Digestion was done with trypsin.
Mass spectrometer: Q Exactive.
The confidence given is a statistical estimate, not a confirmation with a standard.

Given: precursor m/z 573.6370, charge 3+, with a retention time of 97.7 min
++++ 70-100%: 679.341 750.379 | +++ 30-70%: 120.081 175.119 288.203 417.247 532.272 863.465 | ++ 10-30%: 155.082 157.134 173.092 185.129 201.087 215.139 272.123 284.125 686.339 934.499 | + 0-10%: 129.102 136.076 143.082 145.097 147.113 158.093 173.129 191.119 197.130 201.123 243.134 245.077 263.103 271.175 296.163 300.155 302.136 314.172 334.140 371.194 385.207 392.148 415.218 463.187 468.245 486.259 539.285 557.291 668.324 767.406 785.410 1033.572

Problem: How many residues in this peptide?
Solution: Its length is 16 residues.

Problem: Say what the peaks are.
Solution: 175.119 y1 | 288.203 y2 | 417.247 y3 | 532.272 y4 | 679.341 y5 | 750.379 y6 | 863.465 y7 | 934.499 y8 | 1033.572 y9 | 173.092 b2 | 302.136 b3 | 415.218 b4 | 486.259 b5 | 557.291 b6 | 686.339 b7 | 785.410 b8 | 158.093 y1-NH3 | 271.175 y2-NH3 | 155.082 b2-H2O | 284.125 b3-H2O | 468.245 b5-H2O | 539.285 b6-H2O | 668.324 b7-H2O | 767.406 b8-H2O | 145.097 a2 | 143.082 int AA | 157.134 int IA-CO | 185.129 int IA | 201.087 int AE | 215.139 int EI-CO | 243.134 int EI | 245.077 int DE | 263.103 int FD | 272.123 int AAE | 296.163 int EIA-H2O | 300.155 int AEV | 314.172 int EIA | 334.140 int AFD | 371.194 int AAEV | 385.207 int EIAA | 392.148 int FDE | 463.187 int AFDE | 120.081 imm F

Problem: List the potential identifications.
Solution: ATEIAAEVALAFDEIR - 99%

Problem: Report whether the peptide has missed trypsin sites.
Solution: Zero.

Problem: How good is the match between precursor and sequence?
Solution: The mass error is +0.3 ppm, as the calculated m/z is 573.6368.

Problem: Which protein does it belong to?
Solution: Uncharacterized protein (C24_LOCUS18409, A0A5S9XU78), residues 174 to 189 (shared; other genes: 3).

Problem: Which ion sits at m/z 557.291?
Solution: That's b6 at m/z 557.291, in other words the first 6 residues (ATEIAA), charge 1+.